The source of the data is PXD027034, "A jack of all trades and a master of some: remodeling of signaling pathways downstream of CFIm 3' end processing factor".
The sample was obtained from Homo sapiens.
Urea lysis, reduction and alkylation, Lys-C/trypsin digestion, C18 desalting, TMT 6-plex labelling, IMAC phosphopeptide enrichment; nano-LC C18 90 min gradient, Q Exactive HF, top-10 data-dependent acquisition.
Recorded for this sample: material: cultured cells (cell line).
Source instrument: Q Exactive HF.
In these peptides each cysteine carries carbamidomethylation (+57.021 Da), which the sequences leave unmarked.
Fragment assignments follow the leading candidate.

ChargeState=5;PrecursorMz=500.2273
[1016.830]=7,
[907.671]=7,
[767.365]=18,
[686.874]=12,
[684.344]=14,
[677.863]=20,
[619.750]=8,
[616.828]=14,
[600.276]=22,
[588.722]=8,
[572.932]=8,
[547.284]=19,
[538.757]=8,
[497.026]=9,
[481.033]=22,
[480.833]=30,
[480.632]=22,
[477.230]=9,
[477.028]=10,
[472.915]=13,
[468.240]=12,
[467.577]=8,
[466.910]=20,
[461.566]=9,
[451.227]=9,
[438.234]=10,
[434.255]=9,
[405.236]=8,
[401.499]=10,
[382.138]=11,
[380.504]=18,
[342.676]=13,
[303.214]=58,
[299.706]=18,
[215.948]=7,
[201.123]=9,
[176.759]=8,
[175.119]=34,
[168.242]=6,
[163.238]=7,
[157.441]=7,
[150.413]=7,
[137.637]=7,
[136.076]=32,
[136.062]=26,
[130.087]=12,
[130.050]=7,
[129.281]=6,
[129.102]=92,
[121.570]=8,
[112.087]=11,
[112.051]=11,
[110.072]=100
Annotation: none made
Best hit: unknown
Measured neutral mass: 2496.100 Da